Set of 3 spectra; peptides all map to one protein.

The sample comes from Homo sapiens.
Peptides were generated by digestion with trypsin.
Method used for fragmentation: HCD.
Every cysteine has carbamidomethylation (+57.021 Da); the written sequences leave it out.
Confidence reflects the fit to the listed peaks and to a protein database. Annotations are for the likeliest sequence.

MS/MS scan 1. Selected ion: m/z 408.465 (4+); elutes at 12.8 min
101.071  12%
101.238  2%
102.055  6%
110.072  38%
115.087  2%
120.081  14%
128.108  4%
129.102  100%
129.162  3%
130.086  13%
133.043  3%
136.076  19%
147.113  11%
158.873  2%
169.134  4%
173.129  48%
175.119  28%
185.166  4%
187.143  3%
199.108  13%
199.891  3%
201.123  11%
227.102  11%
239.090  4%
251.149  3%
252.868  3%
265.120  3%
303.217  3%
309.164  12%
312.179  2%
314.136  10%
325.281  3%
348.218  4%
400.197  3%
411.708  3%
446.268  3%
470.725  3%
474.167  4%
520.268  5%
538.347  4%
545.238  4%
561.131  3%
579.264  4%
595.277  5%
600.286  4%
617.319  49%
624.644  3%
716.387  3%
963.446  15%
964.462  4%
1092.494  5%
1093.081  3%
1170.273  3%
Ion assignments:
175.119 → y(1) +R
303.217 → y(2) +K
520.268 → y(4) +CG
617.319 → y(5) +P
309.164 → y(5)(2+)
716.387 → y(6) +V
963.446 → y(8) +SC
1092.494 → y(9) +E
595.277 → y(10)(2+) +P
201.123 → b(2) +TV
173.129 → a(2)
314.136 → int(PES)
474.167 → int(PESC)
102.055 → imm E
133.043 → imm C(cam)
Interpretation: TVIKPESCVPCGKR - 0.99

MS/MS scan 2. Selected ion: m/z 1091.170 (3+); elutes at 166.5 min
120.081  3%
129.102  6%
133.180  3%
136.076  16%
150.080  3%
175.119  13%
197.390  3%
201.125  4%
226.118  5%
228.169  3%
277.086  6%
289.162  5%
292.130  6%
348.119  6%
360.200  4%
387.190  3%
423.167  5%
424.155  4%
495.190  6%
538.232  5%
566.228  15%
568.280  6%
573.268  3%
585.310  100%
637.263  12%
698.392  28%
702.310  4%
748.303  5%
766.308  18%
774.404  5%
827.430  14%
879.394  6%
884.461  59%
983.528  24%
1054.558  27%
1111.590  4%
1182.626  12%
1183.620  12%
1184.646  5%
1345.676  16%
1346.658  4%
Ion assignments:
175.119 → y(1) +R
289.162 → y(2) +N
360.200 → y(3) +A
585.310 → y(5) +PQ
698.392 → y(6) +L
827.430 → y(7) +E
884.461 → y(8) +G
983.528 → y(9) +V
1054.558 → y(10) +A
1182.626 → y(11) +Q
1345.676 → y(12) +Y
495.190 → b(4)
566.228 → b(5) +A
637.263 → b(6) +A
766.308 → b(7) +E
879.394 → b(8) +I
568.280 → y(5)-NH3
573.268 → b(6)-CH4SO
702.310 → b(7)-CH4SO
748.303 → b(7)-H2O
538.232 → a(5)
201.125 → int(SI)
226.118 → int(PQ)
277.086 → int(M[+15.9949]E)
292.130 → int(YQ)
423.167 → int(MYQ)
424.155 → int(FM[+15.9949]E)
120.081 → imm F
136.076 → imm Y
1183.620 → y(11) iso1
Interpretation: AFM[+15.9949]EAAEITDEDNSIAAMYQAVGELPQANR - 0.99

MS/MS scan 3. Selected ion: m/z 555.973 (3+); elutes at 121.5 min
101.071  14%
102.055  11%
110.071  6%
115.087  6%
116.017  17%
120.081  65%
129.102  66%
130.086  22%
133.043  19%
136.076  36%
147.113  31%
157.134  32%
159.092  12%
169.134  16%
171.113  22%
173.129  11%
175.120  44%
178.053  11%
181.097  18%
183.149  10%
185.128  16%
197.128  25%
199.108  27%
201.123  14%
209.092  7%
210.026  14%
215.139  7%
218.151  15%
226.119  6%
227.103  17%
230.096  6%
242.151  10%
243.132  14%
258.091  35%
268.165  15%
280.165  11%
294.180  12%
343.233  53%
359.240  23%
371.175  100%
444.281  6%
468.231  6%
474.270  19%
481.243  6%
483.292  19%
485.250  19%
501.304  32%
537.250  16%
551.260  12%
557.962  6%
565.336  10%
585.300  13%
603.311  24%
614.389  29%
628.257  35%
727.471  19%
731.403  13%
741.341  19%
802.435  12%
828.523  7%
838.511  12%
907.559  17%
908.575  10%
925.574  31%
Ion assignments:
147.113 → y(1) +K
343.233 → y(3) +PV
444.281 → y(4) +T
501.304 → y(5) +G
614.389 → y(6) +I
727.471 → y(7) +L
828.523 → y(8) +T
925.574 → y(9) +P
258.091 → b(2) +CP
371.175 → b(3) +L
468.231 → b(4) +P
628.257 → b(5) +C
741.341 → b(6) +I
129.102 → y(1)-H2O
130.086 → y(1)-NH3
483.292 → y(5)-H2O
242.151 → y(5)-H2O(2+)
907.559 → y(9)-H2O
133.043 → a(1)
230.096 → a(2)
Interpretation: CPLPCIPTLIGTPVK - 0.99

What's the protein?
Rac GTPase-activating protein 1 (RACGAP1, Q9H0H5).

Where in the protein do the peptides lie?
TVIKPESCVPCGKR (293-306), CPLPCIPTLIGTPVK (331-345), AFMEAAEITDEDNSIAAMYQAVGELPQANR (441-470).

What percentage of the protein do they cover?
Together they cover 59 out of 632 residues (9%).